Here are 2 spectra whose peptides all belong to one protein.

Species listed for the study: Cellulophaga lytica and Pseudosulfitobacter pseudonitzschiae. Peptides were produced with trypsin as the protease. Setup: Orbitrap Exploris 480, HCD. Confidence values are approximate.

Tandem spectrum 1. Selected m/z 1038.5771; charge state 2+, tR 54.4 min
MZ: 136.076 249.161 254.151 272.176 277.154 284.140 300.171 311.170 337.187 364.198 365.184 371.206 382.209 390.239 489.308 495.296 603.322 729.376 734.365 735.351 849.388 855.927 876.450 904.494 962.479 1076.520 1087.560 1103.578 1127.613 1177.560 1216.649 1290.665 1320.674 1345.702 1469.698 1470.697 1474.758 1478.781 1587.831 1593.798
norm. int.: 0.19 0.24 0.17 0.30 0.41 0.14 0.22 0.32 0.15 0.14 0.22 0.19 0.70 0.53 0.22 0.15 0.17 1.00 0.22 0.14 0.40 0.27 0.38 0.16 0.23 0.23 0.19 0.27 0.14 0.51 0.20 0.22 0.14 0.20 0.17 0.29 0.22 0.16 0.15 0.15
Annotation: 729.38 -> y6, 390.24 -> b3, 277.15 -> b2, 876.45 -> y7, 1103.58 -> y9, 249.16 -> a2, 489.31 -> b4, 1474.76 -> y12, 1345.70 -> y11, 1216.65 -> y10, 136.08 -> imm(Y), 1587.83 -> y13
Peptide: IYLVLEELNLFPEEINK (prob. 90%)

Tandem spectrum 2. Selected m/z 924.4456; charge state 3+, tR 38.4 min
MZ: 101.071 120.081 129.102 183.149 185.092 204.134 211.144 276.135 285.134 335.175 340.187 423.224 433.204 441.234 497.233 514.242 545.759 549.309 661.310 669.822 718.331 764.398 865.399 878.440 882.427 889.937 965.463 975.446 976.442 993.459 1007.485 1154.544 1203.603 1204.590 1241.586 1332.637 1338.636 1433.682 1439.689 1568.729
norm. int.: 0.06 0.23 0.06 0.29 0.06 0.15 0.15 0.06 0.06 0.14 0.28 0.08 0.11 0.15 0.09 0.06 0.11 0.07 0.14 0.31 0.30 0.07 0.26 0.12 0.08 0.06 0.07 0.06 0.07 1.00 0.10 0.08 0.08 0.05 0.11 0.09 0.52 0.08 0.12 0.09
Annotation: 993.46 -> b8, 1338.64 -> y12, 669.82 -> y12 2+, 718.33 -> b6, 183.15 -> int PI-CO, 340.19 -> int PIE, 865.40 -> b7, 120.08 -> imm(F), 204.13 -> y2, 211.14 -> int PI, 441.23 -> int PIET, 661.31 -> b5, 335.18 -> y3, 1439.69 -> y13, 878.44 -> y8, 1241.59 -> y11, 433.20 -> b7 2+, 545.76 -> b9 2+, 1007.49 -> y9, 1568.73 -> y14, 1332.64 -> b11, 497.23 -> b8 2+, 1154.54 -> y10, 1433.68 -> b12, 1203.60 -> b10, 764.40 -> y7, 549.31 -> y5, 976.44 -> b8-H2O iso1, 965.46 -> a8, 514.24 -> b4, 975.45 -> b8-H2O, 889.94 -> y16 2+, 285.13 -> b2, 101.07 -> imm(Q), 276.14 -> int FQ, 129.10 -> y1-H2O, 185.09 -> int PS
Peptide: HFQTFGFQPIETPSFENSQTLMGK (prob. 99%)

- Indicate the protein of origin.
  Histidine--tRNA ligase (hisS, F0RHN2, Cellulophaga lytica).

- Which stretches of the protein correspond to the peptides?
  HFQTFGFQPIETPSFENSQTLMGK (32-55), IYLVLEELNLFPEEINK (349-365).

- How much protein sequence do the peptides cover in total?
  Covered residues: 41/458 (9%).